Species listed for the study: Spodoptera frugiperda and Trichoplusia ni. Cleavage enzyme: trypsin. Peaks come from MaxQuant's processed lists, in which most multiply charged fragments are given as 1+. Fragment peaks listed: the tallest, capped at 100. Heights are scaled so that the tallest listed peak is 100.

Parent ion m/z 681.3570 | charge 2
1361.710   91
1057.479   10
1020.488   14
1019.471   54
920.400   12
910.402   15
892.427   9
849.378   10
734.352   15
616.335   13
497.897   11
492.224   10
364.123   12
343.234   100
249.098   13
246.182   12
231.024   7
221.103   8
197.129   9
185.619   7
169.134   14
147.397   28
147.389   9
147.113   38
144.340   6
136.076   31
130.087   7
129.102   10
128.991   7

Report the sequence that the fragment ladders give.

The precursor's neutral mass is 1360.699 Da, given m/z 681.3570 and charge 2+.

Beginning at water plus a proton (19.018), read the y ions from the C-terminus:
y1 147.113: +128.095 = K
y2 246.182: +99.069 = V
y3 343.234: +97.052 = P
Beyond the last y ion, up to the whole peptide (MH+): 1018.47 = a gap that this step does not resolve

With a proton (1.007) as the starting point, the b ladder from the N-terminus reads:
b2 249.098: +248.091 = a gap (could be M(+15.99) + T, in either order)
b3 364.123: +115.025 = D
b4 492.224: +128.101 = K
b6 734.352: +242.128 = a gap (could be E + L/I, or K + N, in either order)
b7 849.378: +115.026 = D
b8 920.400: +71.022 = A
b9 1019.471: +99.071 = V
From the last b ion to the whole peptide (MH+ - H2O): 324.23 = a gap that this step does not resolve

From these steps alone: [gap 248.091]DK[gap 242.128]DAVPVK.

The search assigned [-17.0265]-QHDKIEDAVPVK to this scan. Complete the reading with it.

[-17.0265]-QH accounts for the 248.091 gap (calc. 248.091).
IE accounts for the 242.128 gap (calc. 242.127).
Whole peptide: calculated 1360.699 Da, measured 1360.699.

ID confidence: 99%
Annotated peaks:
343.234	y3
1361.710	precursor
1019.471	b9
147.113	y1
734.352	b6
169.134	internal VP-CO
249.098	b2
364.123	b3
920.400	b8
246.182	y2
492.224	b4
849.378	b7
129.102	y1-H2O
197.129	internal VP
221.103	a2
130.087	y1-NH3